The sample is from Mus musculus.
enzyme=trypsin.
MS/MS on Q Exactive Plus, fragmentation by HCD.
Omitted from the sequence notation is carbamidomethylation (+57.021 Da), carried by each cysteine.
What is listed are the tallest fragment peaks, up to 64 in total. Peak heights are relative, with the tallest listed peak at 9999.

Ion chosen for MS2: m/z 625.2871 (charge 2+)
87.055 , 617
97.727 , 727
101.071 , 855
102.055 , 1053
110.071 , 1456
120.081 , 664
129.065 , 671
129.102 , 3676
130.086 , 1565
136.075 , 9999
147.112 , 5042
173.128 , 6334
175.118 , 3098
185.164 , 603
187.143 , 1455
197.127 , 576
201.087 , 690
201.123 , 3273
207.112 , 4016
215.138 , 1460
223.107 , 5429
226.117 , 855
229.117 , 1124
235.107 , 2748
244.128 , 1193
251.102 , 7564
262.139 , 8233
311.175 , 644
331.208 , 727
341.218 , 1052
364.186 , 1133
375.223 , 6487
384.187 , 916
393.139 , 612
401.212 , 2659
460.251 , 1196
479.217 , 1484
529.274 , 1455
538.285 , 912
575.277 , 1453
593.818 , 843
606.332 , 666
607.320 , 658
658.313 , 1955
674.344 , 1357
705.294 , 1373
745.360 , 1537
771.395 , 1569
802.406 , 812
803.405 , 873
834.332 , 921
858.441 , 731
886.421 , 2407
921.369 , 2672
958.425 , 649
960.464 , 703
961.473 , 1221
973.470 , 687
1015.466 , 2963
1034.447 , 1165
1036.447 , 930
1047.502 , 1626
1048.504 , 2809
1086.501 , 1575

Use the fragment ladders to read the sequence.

Taking the precursor at m/z 625.2871 with its charge of 2+, we get a neutral mass of 1248.560 Da.

Series: y; read from: C-terminus; start: water plus a proton (19.018):
y1 175.118: +156.100 = R
y3 401.212: +226.094 = possibly E + P
y4 529.274: +128.062 = Q
y5 658.313: +129.039 = E
y6 771.395: +113.082 = L/I
y7 886.421: +115.026 = D
y8 1015.466: +129.045 = E
y9 1086.501: +71.035 = A
Subtract the last y ion from the whole peptide (MH+): 163.07 = Y

Partial sequence: YAEDLEQ{226.094}R. Each L may be isoleucine.

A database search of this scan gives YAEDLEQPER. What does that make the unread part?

Gap 226.094 -> PE (226.095)
Total: 1248.562 Da calculated, 1248.560 Da from the precursor.

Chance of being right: 99%
Fragment ions: 101.071 -> immonium Q, 102.055 -> immonium E, 136.075 -> immonium Y, 175.118 -> y1, 207.112 -> a2, 235.107 -> b2, 384.187 -> y3-NH3, 401.212 -> y3, 529.274 -> y4, 658.313 -> y5, 771.395 -> y6, 886.421 -> y7, 1015.466 -> y8, 1086.501 -> y9
Another precursor seems to contribute: ITISEGSCPER (2+, m/z 624.79): 215.138 -> b2, 705.294 -> y6, 834.332 -> y7, 921.369 -> y8, 1034.447 -> y9